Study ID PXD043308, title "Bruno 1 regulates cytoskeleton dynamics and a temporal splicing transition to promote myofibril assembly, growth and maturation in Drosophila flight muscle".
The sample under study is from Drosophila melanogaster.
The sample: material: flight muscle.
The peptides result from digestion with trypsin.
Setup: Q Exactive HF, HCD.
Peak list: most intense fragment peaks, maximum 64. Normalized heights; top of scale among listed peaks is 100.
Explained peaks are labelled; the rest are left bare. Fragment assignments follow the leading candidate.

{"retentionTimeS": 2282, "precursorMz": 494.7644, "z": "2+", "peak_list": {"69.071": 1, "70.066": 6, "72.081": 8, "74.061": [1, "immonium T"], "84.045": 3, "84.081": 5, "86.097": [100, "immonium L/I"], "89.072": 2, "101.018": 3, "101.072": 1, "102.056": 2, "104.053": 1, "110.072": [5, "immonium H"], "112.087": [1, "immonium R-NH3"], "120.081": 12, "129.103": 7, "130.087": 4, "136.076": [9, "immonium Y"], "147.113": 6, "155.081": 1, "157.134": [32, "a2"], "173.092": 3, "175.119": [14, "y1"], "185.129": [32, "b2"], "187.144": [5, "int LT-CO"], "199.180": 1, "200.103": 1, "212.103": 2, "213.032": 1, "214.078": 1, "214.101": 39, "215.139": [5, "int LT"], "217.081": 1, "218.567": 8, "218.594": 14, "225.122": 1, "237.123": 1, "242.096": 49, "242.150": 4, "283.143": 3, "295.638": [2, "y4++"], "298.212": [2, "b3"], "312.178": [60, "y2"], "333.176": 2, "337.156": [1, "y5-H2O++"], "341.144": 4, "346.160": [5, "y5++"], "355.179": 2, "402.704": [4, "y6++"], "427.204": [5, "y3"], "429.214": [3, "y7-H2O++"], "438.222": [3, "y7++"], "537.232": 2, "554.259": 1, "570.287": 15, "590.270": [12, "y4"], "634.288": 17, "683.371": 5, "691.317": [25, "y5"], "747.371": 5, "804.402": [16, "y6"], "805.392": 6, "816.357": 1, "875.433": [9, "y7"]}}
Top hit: IALTYDHR - very strong, 99%
Molecular formula: C44H69N13O13
Calculated monoisotopic mass: 987.5138 Da
Error: +0.5 ppm
Matched intensity: 58%
Bonds covered: 7 of 7
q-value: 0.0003
Source protein: Dihydrolipoyllysine-residue succinyltransferase component of 2-oxoglutarate dehydrogenase complex, mitochondrial (Dlst, Q9VGQ1)
Species: Drosophila melanogaster
Order not shown by the fragments: none